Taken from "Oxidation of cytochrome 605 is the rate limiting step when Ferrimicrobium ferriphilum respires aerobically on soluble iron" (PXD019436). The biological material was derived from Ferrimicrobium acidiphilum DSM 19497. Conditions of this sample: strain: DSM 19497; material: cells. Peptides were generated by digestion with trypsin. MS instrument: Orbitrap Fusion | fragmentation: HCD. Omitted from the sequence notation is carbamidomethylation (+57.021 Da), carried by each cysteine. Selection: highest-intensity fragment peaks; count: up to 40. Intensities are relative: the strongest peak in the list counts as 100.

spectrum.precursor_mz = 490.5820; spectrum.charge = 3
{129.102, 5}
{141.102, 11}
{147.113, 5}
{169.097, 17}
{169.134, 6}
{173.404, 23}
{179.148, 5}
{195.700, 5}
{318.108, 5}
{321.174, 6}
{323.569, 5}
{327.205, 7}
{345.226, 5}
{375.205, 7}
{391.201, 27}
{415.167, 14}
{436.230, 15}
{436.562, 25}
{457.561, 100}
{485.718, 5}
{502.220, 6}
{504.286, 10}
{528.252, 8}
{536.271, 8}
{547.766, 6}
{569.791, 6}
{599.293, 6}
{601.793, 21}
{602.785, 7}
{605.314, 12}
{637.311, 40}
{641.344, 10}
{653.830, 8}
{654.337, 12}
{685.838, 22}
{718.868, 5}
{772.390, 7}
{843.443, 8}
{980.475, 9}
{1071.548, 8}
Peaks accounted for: y1+ +K = 147.11; y3+ +PM(+15.99) = 391.20; y4+ +L = 504.29; y5+ +H = 641.34; y5++ = 321.17; y6+ +M = 772.39; y9+ +DLA = 1071.55; y9++ = 536.27; y10++ +M = 601.79; y11++ +A = 637.31; y12++ +P = 685.84; y12+++ = 457.56; y1-H2O+ = 129.10; y3-CH4SO+ = 327.21; y10-CH4SO++ = 569.79; y11-CH4SO++ = 605.31; a2+ = 169.13; int. PAMD = 415.17; int. PAMDL = 528.25
Sequence: VPAMDLAMHLPM(+15.99)K
Posterior probability: 99%
Chemical formula: C64H108N16O17S3 | Monoisotopic mass: 1468.7240 Da | Matched intensity: 63% | Backbone bonds with an ion: 9 of 12 | Neutral mass: 1468.724 Da | Stretches of unproven order: D5-A7, P11-M12